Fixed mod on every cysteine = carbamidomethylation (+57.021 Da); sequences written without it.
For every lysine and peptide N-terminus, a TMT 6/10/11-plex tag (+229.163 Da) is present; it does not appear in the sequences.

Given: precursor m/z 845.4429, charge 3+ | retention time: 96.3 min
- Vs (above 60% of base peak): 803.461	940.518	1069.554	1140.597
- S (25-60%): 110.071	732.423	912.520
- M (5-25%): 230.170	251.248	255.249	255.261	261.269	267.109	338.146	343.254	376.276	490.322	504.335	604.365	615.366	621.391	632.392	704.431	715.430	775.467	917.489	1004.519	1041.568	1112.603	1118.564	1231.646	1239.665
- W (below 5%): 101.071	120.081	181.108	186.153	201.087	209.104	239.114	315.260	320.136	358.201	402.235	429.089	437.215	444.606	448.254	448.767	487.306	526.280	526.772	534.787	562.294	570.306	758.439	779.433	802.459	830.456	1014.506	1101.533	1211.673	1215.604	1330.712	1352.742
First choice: LFNQAHEAVLNSSDM[Oxidation]QQK [99%]
Mods: oxidation on M15; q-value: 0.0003; Protein match: glutathione transferase (A0A3Q2FE54); Location: 205-222; Species: Cyprinodon variegatus; Neutral mass: 2533.307 Da; Stretches of unproven order: N11-D14
What each peak is:
101.07 imm(Q)
110.07 imm(H)
120.08 imm(F)
181.11 internal AH-CO
201.09 internal EA
209.10 internal AH
230.17 intact tag
239.11 internal HE-CO
267.11 internal HE
315.26 a1
320.14 internal AHE-H2O
338.15 internal AHE
343.25 b1
376.28 y1
437.22 internal HEAV
487.31 y2-NH3
490.32 b2
504.34 y2
526.28 b7-H2O^2+
526.77 b7-NH3^2+
562.29 b8-NH3^2+
604.37 b3
615.37 y3-NH3
632.39 y3
704.43 a4
715.43 y4-CH4SO
732.42 b4
775.47 a5
779.43 y4
803.46 b5
830.46 y5-CH4SO
912.52 a6
917.49 y6-CH4SO
940.52 b6
1004.52 y7-CH4SO
1041.57 a7
1069.55 b7
1112.60 a8
1118.56 y8-CH4SO
1140.60 b8
1211.67 a9
1231.65 y9-CH4SO
1239.67 b9
1330.71 y10-CH4SO
1352.74 b10

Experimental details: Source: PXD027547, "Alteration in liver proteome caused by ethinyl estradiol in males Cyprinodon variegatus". The sample is from Cyprinodon variegatus. Peptides were produced with trypsin as the protease. MS/MS acquired on LTQ Orbitrap Elite.